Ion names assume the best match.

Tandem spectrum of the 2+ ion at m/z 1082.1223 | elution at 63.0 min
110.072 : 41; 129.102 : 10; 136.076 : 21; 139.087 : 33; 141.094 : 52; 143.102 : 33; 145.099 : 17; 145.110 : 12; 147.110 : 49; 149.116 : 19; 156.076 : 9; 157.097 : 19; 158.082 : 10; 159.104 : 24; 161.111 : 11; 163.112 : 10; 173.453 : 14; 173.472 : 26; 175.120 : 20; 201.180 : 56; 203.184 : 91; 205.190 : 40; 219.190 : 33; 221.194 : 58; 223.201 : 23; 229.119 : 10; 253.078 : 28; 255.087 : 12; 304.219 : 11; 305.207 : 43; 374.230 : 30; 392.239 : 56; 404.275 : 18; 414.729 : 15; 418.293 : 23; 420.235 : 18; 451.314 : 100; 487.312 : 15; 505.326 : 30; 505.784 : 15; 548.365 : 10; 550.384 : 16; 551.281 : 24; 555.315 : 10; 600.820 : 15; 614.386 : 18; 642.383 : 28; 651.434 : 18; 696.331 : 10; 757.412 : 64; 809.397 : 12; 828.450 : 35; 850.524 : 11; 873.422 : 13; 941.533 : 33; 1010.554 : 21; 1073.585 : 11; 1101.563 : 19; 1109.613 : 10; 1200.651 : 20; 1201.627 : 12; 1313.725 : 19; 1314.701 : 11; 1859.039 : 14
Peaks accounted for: 451.31: y1 +K(itraq8) | 550.38: y2 +V | 651.43: y3 +T | 850.52: y5 +AQ | 392.24: b1 +(itraq8)-S | 505.33: b2 +L | 642.38: b3 +H | 757.41: b4 +D | 828.45: b5 +A | 941.53: b6 +L | 1101.56: b7 +C(cam) | 551.28: b7^2 | 1200.65: b8 +V | 600.82: b8^2 | 1313.73: b9 +L | 487.31: b2-18 | 614.39: a3 | 110.07: Imm-H
Top candidate: (itraq8)-SLHDALC(cam)VLAQTVK(itraq8)
Match confidence: firm
Other contenders: none
Modifications: an iTRAQ 8-plex tag on the N-terminus, carbamidomethylation on C7 and an iTRAQ 8-plex tag on K14; Monoisotopic mass: 2162.2343 Da; Matched intensity: 35%; Bond coverage: 12 of 13; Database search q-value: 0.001; Measured neutral mass: 2162.230 Da

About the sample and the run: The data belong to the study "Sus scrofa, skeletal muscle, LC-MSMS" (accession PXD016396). Biological source: Sus scrofa domesticus. Experimental condition: run type: fraction series; strain: Duroc x Landrace x Large White crossbred; material: longissimus dorsi skeletal muscle; multiplexed diets: control (1.31% lysine), lysine deficiency (0.83% lysine), lysine rescue, pooled reference; fraction: 12. Enzyme used for proteolysis: trypsin. The peptide ions were fragmented by HCD; the mass spectrometer was Orbitrap Fusion.